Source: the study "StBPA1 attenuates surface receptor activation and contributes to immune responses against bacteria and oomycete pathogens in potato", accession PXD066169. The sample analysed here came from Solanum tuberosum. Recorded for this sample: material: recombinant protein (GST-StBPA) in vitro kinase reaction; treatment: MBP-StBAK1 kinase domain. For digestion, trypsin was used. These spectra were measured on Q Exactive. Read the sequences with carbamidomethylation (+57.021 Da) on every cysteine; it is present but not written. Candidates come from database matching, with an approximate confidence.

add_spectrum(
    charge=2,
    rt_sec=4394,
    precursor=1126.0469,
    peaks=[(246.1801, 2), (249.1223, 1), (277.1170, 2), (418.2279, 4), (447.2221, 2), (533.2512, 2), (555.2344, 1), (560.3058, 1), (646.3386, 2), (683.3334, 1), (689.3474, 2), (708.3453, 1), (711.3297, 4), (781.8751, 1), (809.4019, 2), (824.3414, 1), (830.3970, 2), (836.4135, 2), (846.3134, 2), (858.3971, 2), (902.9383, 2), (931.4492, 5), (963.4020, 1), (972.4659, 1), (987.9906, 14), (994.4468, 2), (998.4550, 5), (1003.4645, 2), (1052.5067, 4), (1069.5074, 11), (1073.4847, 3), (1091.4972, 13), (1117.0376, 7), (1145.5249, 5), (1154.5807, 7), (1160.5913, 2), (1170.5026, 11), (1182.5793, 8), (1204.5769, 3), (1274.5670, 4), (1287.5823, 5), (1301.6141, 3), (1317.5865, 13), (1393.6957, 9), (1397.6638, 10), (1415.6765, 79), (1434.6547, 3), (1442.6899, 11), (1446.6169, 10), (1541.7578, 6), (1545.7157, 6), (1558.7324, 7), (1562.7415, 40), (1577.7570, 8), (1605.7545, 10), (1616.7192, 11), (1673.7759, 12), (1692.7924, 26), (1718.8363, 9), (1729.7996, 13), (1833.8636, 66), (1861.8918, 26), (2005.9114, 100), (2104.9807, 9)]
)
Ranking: no confident match